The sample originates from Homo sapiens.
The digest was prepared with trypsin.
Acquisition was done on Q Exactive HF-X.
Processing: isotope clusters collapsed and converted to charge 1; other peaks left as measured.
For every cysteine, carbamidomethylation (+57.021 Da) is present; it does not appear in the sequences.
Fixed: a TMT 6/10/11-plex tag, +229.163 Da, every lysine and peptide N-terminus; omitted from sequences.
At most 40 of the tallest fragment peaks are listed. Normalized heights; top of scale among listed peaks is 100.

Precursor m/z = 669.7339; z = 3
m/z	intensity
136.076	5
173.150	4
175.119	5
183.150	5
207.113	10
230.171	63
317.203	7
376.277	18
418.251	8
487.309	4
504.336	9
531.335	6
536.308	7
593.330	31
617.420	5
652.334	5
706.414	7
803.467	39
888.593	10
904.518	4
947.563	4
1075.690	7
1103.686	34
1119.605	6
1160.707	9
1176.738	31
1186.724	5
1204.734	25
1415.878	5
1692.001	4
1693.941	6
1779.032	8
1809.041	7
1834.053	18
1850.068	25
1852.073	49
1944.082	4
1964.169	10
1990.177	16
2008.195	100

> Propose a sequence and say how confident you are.
- STIKTNTPIGCK, 99%

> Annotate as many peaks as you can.
230.17 intact tag | 803.47 y5 | 1103.69 b6 | 593.33 y3 | 1176.74 a7 | 1204.73 b7 | 376.28 y1 | 888.59 b4 | 418.25 b2 | 1075.69 a6 | 536.31 y2 | 317.20 b1 | 706.41 y4 | 531.34 b3 | 1119.61 y8 | 1186.72 b7-H2O | 904.52 y6